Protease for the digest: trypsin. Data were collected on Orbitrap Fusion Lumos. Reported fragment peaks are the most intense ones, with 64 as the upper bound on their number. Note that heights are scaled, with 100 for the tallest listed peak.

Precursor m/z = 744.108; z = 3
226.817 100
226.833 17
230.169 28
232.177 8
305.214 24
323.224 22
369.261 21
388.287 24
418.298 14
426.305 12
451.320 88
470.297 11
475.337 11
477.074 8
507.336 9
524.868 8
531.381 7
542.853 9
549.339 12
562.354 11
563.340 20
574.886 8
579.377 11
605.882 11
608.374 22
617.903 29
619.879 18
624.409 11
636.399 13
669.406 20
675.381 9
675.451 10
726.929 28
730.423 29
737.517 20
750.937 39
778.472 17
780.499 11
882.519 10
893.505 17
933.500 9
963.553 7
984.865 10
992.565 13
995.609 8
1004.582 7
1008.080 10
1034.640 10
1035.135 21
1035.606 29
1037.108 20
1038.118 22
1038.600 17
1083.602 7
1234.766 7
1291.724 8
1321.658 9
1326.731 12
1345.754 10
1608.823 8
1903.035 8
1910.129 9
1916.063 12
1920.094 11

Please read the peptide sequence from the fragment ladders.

The precursor at m/z 744.108 with charge 3+ has a neutral mass of 2229.302 Da.

y ions read from the C-terminal end; the starting point is water plus a proton (19.018):
y1 451.320: +432.302 = K(+304.21)
y2 579.377: +128.057 = Q
y3 636.399: +57.022 = G
y5 778.472: +142.073 = a gap consistent with A + A
y6 893.505: +115.033 = D
y7 992.565: +99.060 = V
y9 1291.724: +299.159 = perhaps L/I + W (order unknown)
From the last y ion to the whole peptide (MH+): 938.59 = a gap, not read here

These steps get as far as [938.59][299.159]VD[142.073]GQK(tmtpro), leaving the gaps open.

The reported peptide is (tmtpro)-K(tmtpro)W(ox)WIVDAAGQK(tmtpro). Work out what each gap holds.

(tmtpro)-K(tmtpro)W(ox) weighs 938.583, for the gap of 938.59.
WI weighs 299.163, for the gap of 299.159.
AA weighs 142.074, for the gap of 142.073.
The peptide's calculated mass is 2229.309 Da.

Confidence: 90%
Peak annotations:
305.21	intact tag
369.26	b1²⁺
451.32	y1
470.30	b2²⁺
562.35	y2-NH3
563.34	b3²⁺
579.38	y2
619.88	b4²⁺
636.40	y3
669.41	b5²⁺
726.93	b6²⁺
737.52	b1
778.47	y5
893.51	y6
992.57	y7
1291.72	y9